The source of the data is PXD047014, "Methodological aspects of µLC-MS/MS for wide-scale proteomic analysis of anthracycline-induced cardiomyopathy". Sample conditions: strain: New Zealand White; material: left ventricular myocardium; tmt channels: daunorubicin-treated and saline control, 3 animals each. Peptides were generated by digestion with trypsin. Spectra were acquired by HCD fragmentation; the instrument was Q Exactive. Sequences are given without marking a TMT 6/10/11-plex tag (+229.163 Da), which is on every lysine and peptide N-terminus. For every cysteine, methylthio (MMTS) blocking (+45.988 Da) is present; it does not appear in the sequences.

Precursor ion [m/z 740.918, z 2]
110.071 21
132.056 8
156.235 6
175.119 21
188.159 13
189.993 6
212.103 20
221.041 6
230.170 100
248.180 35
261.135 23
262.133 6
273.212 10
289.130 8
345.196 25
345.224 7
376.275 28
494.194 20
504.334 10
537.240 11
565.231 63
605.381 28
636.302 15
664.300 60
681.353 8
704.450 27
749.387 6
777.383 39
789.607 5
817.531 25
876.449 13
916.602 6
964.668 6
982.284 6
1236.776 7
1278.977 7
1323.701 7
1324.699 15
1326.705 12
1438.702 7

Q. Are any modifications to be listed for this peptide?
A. No, there is none to report.

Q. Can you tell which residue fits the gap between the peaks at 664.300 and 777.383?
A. Between the peaks lies a gap of 113.083, matching leucine or isoleucine (L/I), for which the residue mass is 113.084.

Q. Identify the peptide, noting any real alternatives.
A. DCAVIVTQK (0.99)

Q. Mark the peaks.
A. 221.041 is internal-CA, 230.170 is cleaved tag, 345.196 is b1, 376.275 is y1, 494.194 is b2, 504.334 is y2, 537.240 is a3, 565.231 is b3, 605.381 is y3, 636.302 is a4, 664.300 is b4, 704.450 is y4, 749.387 is a5, 777.383 is b5, 817.531 is y5, 876.449 is b6, 916.602 is y6

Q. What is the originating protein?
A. Proteasome subunit alpha type-6 (PSMA6, A0A5F9DP68), residues 64 to 72.

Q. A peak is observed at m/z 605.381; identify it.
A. The m/z 605.381 peak is y3, meaning the last 3 residues (TQK), charge 1+.

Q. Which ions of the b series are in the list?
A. b1, b2, b3, b4, b5 and b6.

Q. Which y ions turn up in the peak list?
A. y1, y2, y3, y4, y5 and y6.